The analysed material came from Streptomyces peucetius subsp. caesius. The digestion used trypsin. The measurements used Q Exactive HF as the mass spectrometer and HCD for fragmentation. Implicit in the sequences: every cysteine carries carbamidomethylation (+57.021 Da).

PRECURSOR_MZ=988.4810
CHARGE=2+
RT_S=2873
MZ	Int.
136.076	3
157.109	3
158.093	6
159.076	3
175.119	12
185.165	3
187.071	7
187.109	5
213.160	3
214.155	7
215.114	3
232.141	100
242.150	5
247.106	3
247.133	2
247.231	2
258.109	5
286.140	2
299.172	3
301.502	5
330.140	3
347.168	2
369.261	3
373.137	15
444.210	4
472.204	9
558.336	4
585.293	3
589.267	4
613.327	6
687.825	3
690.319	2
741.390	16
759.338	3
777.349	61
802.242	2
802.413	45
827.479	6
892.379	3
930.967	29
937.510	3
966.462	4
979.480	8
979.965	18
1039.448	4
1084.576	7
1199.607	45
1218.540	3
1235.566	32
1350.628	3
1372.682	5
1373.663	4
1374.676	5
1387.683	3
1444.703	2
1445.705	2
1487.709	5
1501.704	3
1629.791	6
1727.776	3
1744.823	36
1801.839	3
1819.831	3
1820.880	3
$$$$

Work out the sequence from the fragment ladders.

Precursor (2+) at m/z 988.4810: neutral mass 1974.947 Da.

y fragments, read from the C-terminus, starting with one water and one proton (19.018):
y1 175.119: +156.101 = R
y2 232.141: +57.022 = G
y3 347.168: +115.027 = D
y ion 589.267: +242.099 = a gap that may be N + Q (this step gives no order)
y ion 690.319: +101.052 = T
y ion 777.349: +87.030 = S
y ion 892.379: +115.030 = D
y ion 1039.448: +147.069 = F
y ion 1235.566: +196.118 = a gap that may be P + V (this step gives no order)
From: last y ion; to: whole peptide (MH+); difference: 740.39 = residues left unassigned

b series (read from the N-terminus; start 1.007, a proton):
b ion 187.071: +186.064 = a gap that may be W, or A + D, or E + G (this step gives no order)
b ion 258.109: +71.038 = A
b ion 373.137: +115.028 = D
b ion 472.204: +99.067 = V
b ion 585.293: +113.089 = L/I
b ion 741.390: +156.097 = R
b ion 937.510: +196.120 = a gap that may be P + V (this step gives no order)
b ion 1084.576: +147.066 = F
b ion 1199.607: +115.031 = D
b ion 1387.683: +188.076 = a gap that may be G + M, or S + T (this step gives no order)
b ion 1444.703: +57.020 = G
b ion 1629.791: +185.088 = a gap that may be A + N, or G + Q (this step gives no order)
b ion 1744.823: +115.032 = D
b ion 1801.839: +57.016 = G
Between the last b ion and the whole peptide (MH+ - H2O): 156.11 = R

From these steps alone: [gap 186.064]ADVLR[gap 196.120]FDSTG[gap 185.088]DGR. L stands for leucine or isoleucine, which have the same mass.

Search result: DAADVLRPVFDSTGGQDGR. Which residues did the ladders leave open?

DA weighs 186.064, for the gap of 186.064.
PV weighs 196.121, for the gap of 196.120.
GQ weighs 185.080, for the gap of 185.088.
Total: 1974.940 Da calculated, 1974.947 Da from the precursor.

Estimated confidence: 99%
Peaks accounted for:
mz,ion
157.109,y1-H2O
158.093,y1-NH3
159.076,a2
175.119,y1
185.165,int(VL-CO)
187.071,b2
213.160,int(VL)
215.114,y2-NH3
232.141,y2
258.109,b3
286.140,int(ADV)
330.140,y3-NH3
347.168,y3
369.261,int(VLR)
373.137,b4
444.210,a5
472.204,b5
585.293,b6
589.267,y6
687.825,y13-NH3++
690.319,y7
741.390,b7
759.338,y8-H2O
777.349,y8
802.413,y15++
892.379,y9
930.967,y18++
937.510,b9
979.480,p-H2O++
979.965,p-NH3++
1039.448,y10
1084.576,b10
1199.607,b11
1218.540,y12-NH3
1235.566,y12
1373.663,y13-H2O
1374.676,y13-H2O isotope
1387.683,b13
1444.703,b14
1445.705,b14 isotope
1487.709,y14-NH3
1629.791,b16
1727.776,b17-NH3
1744.823,b17
1801.839,b18